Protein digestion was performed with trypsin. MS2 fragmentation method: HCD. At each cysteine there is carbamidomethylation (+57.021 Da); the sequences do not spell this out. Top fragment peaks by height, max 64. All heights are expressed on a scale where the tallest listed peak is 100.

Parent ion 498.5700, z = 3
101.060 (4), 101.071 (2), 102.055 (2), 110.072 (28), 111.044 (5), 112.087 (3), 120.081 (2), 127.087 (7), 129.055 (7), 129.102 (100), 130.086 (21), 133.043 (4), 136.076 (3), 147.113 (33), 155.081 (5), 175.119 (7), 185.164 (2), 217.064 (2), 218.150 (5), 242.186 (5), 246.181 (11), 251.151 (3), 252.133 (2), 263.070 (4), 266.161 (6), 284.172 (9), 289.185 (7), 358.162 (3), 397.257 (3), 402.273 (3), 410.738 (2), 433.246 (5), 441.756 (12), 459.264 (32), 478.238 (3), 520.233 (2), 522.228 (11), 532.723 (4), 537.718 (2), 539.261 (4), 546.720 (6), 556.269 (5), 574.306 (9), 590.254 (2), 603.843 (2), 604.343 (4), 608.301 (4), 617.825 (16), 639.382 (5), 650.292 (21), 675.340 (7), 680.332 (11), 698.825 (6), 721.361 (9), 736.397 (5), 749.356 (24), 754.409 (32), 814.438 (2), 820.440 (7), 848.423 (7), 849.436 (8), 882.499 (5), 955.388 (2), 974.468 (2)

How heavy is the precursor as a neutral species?
The calculation (m/z − 1.00728) × 3 returns 1492.688 Da.

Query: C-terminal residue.
K, lysine.

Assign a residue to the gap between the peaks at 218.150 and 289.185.
The residue mass of alanine (A) is 71.037, which matches the gap of 71.035.

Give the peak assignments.
y1 (147.113); y2 (218.150); y3 (289.185); y4 (402.273); y8 (814.438); y9 (974.468); y10++ (556.269); y13++ (698.825); b2 (155.081); b3 (252.133); b5 (520.233); b10++ (546.720); y1-H2O (129.102); y1-NH3 (130.086); b10-H2O++ (537.718); a2 (127.087); imm H (110.072); imm C(cam) (133.043)

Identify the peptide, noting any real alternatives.
1. PGPMHCSSTHIAAK [0.99]